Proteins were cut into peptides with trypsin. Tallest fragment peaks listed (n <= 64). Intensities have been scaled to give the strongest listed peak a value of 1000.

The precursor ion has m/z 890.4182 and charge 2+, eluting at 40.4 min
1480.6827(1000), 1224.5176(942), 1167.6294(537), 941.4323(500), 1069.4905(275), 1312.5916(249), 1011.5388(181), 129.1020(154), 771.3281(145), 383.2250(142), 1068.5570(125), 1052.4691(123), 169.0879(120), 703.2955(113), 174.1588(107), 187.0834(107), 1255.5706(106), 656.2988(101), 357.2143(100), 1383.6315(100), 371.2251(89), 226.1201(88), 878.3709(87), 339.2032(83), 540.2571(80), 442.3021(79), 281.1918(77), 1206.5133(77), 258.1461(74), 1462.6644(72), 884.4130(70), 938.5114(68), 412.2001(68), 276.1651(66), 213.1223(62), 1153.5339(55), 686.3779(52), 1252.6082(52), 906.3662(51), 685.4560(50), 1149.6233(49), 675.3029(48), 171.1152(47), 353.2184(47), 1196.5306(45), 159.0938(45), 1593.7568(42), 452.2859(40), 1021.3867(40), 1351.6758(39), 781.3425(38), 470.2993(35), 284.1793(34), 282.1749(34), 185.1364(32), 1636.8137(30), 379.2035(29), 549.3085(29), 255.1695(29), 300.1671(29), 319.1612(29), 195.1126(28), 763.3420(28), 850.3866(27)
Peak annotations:
- 276.1651: y2 +TR
- 656.2988: y6
- 771.3281: y7 +D
- 884.4130: y8 +L
- 941.4323: y9 +G
- 1069.4905: y10 +Q
- 1255.5706: y11 +W
- 1312.5916: y12 +G
- 1383.6315: y13 +A
- 1480.6827: y14 +P
- 1593.7568: y15 +I
- 1052.4691: y10-NH3
- 1462.6644: y14-H2O
- 226.1201: int. PAG
- 339.2032: int. GIPA
- 412.2001: int. PAGW
- 540.2571: int. PAGWQ
- 159.0938: imm W
Assignment: EGIPAGWQGLDN[Ammonia-loss]GPETR - 0.70